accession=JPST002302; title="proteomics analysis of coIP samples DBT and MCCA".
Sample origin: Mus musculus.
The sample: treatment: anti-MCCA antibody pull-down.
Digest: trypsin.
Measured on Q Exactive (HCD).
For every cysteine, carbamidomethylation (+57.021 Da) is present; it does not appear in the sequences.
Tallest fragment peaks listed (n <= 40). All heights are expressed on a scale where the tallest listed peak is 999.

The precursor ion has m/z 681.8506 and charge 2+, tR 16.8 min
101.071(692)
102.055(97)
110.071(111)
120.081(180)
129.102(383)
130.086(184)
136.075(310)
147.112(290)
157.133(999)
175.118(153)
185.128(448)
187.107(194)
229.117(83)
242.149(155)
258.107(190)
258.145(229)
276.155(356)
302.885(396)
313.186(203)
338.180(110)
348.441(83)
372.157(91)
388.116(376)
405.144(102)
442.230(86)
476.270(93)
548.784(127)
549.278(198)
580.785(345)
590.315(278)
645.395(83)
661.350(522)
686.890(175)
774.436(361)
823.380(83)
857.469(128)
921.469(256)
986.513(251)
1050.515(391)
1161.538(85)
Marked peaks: y1 +K = 147.112 | y2 +E = 276.155 | y4 +TV = 476.270 | y5 +N = 590.315 | y6 +A = 661.350 | y7 +L = 774.436 | y8 +M[Oxidation] = 921.469 | y9 +E = 1050.515 | b2 +AL = 185.128 | b3 +Q = 313.186 | b4 +E = 442.230 | y1-H2O = 129.102 | y1-NH3 = 130.086 | y2-H2O = 258.145 | y8-CH4SO = 857.469 | y9-CH4SO = 986.513 | y10-NH3 = 1161.538 | y10-H2O²⁺ = 580.785 | a2 = 157.133 | VE internal = 229.117 | LQ internal = 242.149 | QE internal = 258.107 | QEM[Oxidation] internal = 405.144 | imm(Q) = 101.071 | imm(E) = 102.055
Candidates, best first: {"ALQEM[Oxidation]LANTVEK": 0.99}
Modifications: oxidation on M5
Formula: C57H99N15O21S
Calculated monoisotopic mass: 1361.6861 Da
Explained intensity: 73%
Protein match: Ryanodine receptor 2 (Ryr2, E9Q401)